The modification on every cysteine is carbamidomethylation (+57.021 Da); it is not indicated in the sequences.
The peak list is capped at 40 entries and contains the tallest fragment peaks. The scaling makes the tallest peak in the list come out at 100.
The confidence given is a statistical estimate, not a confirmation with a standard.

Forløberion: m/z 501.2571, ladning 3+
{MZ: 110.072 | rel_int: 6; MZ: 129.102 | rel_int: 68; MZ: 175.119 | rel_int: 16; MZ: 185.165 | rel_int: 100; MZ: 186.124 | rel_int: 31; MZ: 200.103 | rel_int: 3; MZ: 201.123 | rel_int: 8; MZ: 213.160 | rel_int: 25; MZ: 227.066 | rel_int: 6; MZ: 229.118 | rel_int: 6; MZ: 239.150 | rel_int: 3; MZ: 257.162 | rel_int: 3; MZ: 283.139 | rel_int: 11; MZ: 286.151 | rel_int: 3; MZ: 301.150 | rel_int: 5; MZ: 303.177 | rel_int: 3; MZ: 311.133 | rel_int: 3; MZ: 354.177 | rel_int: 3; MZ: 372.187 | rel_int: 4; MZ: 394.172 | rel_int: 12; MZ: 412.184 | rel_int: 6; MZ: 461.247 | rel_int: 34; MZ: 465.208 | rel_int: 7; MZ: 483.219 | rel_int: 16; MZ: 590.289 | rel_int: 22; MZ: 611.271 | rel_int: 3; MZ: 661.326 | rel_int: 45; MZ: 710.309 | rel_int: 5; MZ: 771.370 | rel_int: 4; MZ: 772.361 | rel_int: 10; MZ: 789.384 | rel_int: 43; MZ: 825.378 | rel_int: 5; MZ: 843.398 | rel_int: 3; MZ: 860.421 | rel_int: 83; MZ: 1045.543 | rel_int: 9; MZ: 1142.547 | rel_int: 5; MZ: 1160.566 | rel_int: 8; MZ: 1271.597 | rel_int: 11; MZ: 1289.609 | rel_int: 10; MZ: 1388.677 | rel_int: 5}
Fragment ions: y1 at 175.119; a2 at 185.165; int. GK at 186.124; int. AQ at 200.103; int. VE-CO at 201.123; b2 at 213.160; int. VE at 229.118; int. GKA at 257.162; y2-NH3 at 286.151; int. DGK at 301.150; y2 at 303.177; int. DGKA at 372.187; y4 at 461.247; y5 at 590.289; y6 at 661.326; y7-H2O at 771.370; y7-NH3 at 772.361; y7 at 789.384; y8-NH3 at 843.398; y8 at 860.421; y10 at 1045.543; y11-H2O at 1142.547; y11 at 1160.566; y12-H2O at 1271.597; y12 at 1289.609; y13 at 1388.677
Interpretation: IVEDGKAQAEGTQR
ID confidence: 99%
Lower-ranked matches: none
Monoisotopic mass: 1500.7532 Da; Organism: Synechococcus elongatus; Precursor neutral mass: 1500.749 Da; Stretches of unproven order: G5-K6, G11-T12

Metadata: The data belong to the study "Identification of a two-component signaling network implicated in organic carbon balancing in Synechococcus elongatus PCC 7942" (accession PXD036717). Origin (species): Synechococcus elongatus PCC 7942 = FACHB-805. Sample details: strain: PCC 7942; material: cells; genotype: sucrose export strain (CscB-SPS); extract: streptavidin-enriched biotinylated proteins; comparison: NblS-APEX2 bait versus parent strain without fusion. The sample was digested using trypsin. Mass spectrometer: Q Exactive. The software merged each recognised isotope cluster into one peak at charge 1.